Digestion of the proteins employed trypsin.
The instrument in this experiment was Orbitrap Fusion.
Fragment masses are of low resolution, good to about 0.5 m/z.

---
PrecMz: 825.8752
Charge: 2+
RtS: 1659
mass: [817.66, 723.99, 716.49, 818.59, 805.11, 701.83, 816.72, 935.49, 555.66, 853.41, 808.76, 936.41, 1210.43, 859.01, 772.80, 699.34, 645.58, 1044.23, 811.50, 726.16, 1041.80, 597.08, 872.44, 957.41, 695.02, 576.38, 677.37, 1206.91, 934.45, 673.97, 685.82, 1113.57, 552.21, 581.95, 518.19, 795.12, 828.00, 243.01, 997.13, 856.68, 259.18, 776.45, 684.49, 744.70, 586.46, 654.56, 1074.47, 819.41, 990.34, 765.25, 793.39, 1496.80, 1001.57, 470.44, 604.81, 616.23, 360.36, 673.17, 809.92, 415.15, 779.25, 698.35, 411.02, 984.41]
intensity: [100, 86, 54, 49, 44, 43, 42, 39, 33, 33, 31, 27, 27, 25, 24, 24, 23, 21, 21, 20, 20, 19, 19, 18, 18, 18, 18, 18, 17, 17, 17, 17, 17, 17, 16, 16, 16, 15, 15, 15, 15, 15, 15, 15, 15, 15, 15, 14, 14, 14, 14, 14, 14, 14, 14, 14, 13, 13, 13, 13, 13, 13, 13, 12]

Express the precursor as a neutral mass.
1649.736 Da, calculated as (m/z − 1.00728) × 2.

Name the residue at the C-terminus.
Arginine, symbol R.

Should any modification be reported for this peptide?
Yes: carbamidomethylation on C10.

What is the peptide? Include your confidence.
{"RVSEEDIQTC[Carbamidomethyl]EER": 0.95}

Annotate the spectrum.
935.49: y7 | 716.49: b6 | 957.41: b8 | 677.37: y5-17 | 699.34: b6-17 | 811.50: b7-18 | 415.15: y3-18 or b7^2 | 698.35: b6-18 or y11^2 | 816.72: precursor-18^2 | 936.41: y7 isotope

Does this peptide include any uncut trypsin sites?
1 missed, following R1.

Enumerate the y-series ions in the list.
y7.

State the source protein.
Eukaryotic translation initiation factor 2 subunit alpha homolog (At2g40290, Q9SIZ2), residues 93 to 105; number of other genes with the same peptide: 1.

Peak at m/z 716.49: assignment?
m/z 716.49, ion b6, the first 6 residues (RVSEED), charge 1+.